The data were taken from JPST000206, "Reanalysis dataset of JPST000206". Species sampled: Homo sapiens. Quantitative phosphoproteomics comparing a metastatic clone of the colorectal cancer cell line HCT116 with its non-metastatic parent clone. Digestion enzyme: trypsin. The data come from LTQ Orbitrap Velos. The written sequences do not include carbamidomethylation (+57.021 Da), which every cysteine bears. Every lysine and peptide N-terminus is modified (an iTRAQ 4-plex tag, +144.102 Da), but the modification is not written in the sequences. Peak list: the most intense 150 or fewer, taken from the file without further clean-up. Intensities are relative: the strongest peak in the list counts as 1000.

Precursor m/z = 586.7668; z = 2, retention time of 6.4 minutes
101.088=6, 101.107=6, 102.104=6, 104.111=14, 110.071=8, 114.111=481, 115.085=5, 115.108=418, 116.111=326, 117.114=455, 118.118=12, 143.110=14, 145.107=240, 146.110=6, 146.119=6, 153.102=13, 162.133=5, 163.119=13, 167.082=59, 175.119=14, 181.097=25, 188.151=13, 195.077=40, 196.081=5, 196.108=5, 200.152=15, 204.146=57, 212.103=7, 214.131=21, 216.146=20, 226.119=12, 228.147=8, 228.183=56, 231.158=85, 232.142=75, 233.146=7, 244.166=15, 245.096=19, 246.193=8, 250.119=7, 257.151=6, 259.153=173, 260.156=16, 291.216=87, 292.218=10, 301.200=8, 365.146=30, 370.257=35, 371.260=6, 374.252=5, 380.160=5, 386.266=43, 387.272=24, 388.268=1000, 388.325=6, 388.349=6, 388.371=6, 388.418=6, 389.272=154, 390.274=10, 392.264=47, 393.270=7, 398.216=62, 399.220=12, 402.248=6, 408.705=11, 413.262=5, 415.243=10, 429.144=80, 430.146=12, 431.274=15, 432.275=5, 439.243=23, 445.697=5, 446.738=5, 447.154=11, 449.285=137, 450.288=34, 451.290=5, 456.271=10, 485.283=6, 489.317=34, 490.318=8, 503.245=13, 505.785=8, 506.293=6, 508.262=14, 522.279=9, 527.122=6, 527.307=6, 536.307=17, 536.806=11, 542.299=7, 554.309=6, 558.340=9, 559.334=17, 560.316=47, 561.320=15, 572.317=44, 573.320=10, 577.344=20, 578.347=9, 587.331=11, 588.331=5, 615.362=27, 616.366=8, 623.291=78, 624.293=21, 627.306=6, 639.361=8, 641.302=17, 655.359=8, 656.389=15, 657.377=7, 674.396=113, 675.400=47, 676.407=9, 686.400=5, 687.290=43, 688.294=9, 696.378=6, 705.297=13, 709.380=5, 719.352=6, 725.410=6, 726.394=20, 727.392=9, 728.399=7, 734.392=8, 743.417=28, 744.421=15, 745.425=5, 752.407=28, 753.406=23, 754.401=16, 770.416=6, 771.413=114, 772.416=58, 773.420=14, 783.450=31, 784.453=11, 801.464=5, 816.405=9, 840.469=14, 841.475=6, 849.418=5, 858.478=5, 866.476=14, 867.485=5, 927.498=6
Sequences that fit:
* NPM(+15.99)S(+79.97)DPK (0.98)
Modified residues: oxidation on M3 and phosphorylation on S4 | Elemental formula: C40[13C]6H78N11[15N]2O18PS | Precursor error: +0.2 ppm | Intensity explained: 55% | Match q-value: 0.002
Fragment assignments:
| m/z | ion |
|---|---|
| 114.111 | tag reporter |
| 115.108 | tag reporter |
| 116.111 | tag reporter |
| 117.114 | tag reporter |
| 118.118 | tag reporter isotope |
| 231.158 | a1 |
| 245.096 | int PM(+15.99) |
| 259.153 | b1 |
| 260.156 | b1 isotope |
| 291.216 | y1 |
| 292.218 | y1 isotope |
| 370.257 | y2-H2O |
| 371.260 | y2-H2O isotope |
| 388.268 | y2 |
| 408.705 | y6-H3PO4++ |
| 439.243 | b3-CH4SO |
| 485.283 | y3-H2O |
| 503.245 | b3 |
| 527.122 | int PM(+15.99)S(+79.97)D |
| 572.317 | y4-H3PO4 |
| 573.320 | y4-H3PO4 isotope |
| 687.290 | b5-H3PO4 |
| 688.294 | b5-H3PO4 isotope |
| 719.352 | y5-H3PO4 |
| 816.405 | y6-H3PO4 |